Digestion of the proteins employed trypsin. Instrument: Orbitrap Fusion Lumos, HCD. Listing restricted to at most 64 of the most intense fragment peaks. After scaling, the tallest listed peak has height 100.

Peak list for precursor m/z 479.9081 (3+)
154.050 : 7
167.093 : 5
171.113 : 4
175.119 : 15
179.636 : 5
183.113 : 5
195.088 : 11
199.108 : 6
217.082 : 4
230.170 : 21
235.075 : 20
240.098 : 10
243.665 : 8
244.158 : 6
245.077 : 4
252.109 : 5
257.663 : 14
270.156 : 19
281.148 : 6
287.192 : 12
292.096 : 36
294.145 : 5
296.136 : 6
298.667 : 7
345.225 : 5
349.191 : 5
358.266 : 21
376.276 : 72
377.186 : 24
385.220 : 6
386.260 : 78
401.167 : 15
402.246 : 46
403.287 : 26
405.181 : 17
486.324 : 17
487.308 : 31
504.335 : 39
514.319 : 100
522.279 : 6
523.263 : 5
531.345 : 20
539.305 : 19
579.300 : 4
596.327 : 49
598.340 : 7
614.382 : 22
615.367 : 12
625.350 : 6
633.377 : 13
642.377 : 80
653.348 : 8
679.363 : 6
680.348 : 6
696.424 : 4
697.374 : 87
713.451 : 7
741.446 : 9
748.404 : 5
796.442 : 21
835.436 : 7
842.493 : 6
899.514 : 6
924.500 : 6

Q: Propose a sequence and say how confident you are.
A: SM(ox)GLPTSDEQK(tmt) (firm, 99%)

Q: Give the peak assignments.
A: 376.276 is y1 | 504.335 is y2 | 633.377 is y3 | 748.404 is y4 | 835.436 is y5 | 235.075 is b2 | 292.096 is b3 | 405.181 is b4 | 358.266 is y1-H2O | 486.324 is y2-H2O | 487.308 is y2-NH3 | 244.158 is y2-NH3++ | 615.367 is y3-H2O | 377.186 is a4 | 401.167 is internal-PTSD | 230.170 is whole tag

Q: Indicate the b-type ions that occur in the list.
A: b2, b3 and b4.

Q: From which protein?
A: Nuclear migration protein nudC (Nudc, O35685), residues 299 to 309.